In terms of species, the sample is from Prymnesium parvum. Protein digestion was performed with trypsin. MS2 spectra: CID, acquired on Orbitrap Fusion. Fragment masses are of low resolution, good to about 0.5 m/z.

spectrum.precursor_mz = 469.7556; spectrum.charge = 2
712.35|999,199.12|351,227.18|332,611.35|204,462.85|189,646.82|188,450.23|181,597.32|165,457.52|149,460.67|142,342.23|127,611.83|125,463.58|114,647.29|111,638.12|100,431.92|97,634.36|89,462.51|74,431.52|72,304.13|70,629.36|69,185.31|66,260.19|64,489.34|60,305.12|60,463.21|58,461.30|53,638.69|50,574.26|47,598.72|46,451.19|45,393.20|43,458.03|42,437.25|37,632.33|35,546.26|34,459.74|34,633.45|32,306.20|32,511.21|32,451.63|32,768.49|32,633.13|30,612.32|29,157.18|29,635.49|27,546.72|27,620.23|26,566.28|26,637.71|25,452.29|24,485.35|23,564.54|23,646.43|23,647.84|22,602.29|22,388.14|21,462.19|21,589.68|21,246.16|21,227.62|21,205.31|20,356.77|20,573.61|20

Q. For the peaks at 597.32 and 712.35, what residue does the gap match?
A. The interval measures 115.03 and matches aspartate (D), residue mass 115.03.

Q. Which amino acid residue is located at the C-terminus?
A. That is arginine (R).

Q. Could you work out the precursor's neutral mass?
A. The expression (m/z − 1.00728) × 2 evaluates to 937.497 Da.

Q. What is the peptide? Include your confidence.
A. LLDFGFAR 0.99

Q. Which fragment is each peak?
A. 246.16 y2, 393.20 y3, 450.23 y4, 597.32 y5, 712.35 y6, 227.18 b2, 342.23 b3, 489.34 b4, 546.26 b5, 199.12 a2, 460.67 p-H2O++, 451.19 y4 iso1

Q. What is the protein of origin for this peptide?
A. IQ motif and ubiquitin-like domain-containing protein (AB1Y20_012192, A0AB34INP4), residues 378 to 385.

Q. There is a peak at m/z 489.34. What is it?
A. The ion b4 gives the peak at m/z 489.34; it corresponds to the first 4 residues (LLDF), charge 1+.

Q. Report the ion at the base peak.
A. mz=712.35; ion=y6; description=the last 6 residues (DFGFAR), charge 1+

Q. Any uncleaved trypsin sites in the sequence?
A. The peptide contains none.